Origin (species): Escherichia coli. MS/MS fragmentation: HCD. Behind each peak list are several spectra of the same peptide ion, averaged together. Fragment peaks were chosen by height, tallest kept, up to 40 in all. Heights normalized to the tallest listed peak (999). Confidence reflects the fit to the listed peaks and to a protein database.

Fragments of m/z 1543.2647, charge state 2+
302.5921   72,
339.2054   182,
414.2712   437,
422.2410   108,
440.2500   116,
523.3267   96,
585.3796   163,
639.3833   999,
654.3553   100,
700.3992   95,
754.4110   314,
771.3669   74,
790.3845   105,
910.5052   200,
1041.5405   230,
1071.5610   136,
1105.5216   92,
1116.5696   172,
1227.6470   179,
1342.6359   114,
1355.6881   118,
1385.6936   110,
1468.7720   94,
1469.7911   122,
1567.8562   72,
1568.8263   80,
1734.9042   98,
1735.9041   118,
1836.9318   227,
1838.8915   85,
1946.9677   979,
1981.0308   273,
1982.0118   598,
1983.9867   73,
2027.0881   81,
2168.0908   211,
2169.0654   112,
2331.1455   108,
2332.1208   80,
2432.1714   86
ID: ALMPLGATYGEPSN(+0.98)DVLQSVMGVDPQPAVK 0.90
Modified residues: deamidation on N14
Bonds covered: 14 of 29
Order not shown by the fragments: A1-M3, P4-A7, G10-E11, P12-D15, S19-V20, G22-V23, P25-Q26, P27-K30
Fragment annotation:
639.3833 → y6
1982.0118 → y19
414.2712 → y4
754.4110 → y7
1041.5405 → y10
2168.0908 → y21
910.5052 → y9
339.2054 → int PLGA
1227.6470 → y12
1469.7911 → y14 iso1
1355.6881 → y13
440.2500 → int PLGAT
2169.0654 → y21 iso1
1385.6936 → y27(2+)
2331.1455 → y22
654.3553 → b7
1468.7720 → y14
2432.1714 → y23
2332.1208 → b23
1567.8562 → y15